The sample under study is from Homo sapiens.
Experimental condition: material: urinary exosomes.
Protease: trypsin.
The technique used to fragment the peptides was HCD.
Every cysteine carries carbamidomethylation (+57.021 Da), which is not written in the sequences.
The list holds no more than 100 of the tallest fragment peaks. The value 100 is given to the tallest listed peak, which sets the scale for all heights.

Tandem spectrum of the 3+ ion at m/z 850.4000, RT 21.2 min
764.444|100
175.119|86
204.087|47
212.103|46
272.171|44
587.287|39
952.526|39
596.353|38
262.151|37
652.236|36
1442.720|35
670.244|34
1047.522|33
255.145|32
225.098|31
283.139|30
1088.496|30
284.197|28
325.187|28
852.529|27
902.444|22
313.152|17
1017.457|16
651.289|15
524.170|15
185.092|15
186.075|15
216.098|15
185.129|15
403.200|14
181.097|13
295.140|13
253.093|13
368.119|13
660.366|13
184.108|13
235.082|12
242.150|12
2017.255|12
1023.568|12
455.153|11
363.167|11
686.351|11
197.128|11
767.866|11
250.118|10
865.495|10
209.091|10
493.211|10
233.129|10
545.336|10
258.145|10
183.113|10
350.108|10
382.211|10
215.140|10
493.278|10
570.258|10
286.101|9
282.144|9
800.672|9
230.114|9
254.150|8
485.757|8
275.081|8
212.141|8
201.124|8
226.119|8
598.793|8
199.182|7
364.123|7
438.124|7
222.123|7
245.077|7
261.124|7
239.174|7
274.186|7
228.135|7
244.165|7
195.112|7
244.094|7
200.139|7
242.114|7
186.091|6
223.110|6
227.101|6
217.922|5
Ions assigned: 175.12 = y1+ +R | 272.17 = y2+ +P | 596.35 = y5+ +PNL | 764.44 = y7+ +PA | 865.50 = y8+ +T | 952.53 = y9+ +S | 1023.57 = y10+ +A | 253.09 = b2+ +N(deam)H | 368.12 = b3+ +D | 455.15 = b4+ +S | 670.24 = b6+ +SQ | 255.15 = y2-NH3+ | 235.08 = b2-H2O+ | 350.11 = b3-H2O+ | 438.12 = b4-NH3+ | 524.17 = b5-H2O+ | 652.24 = b6-H2O+ | 225.10 = a2+ | 212.10 = int. SAA-H2O | 230.11 = int. SAA | 283.14 = int. APN | 295.14 = int. SQP-H2O | 313.15 = int. SQP | 325.19 = int. PNL | 493.28 = int. PAPNL
Putative IDs:
* N(deam)HDSSQPTTPSQSSAASTPAPNLPR, fairly high, 90%
PTMs: deamidation on N1
Molecular formula: C104H165N33O42
Theoretical neutral mass: 2548.1790 Da
Error: -0.3 ppm
Share of listed intensity explained: 46%
Backbone bonds with an ion: 11 of 24
Protein: Multivesicular body subunit 12B (MVB12B, Q9H7P6)
Organism: Homo sapiens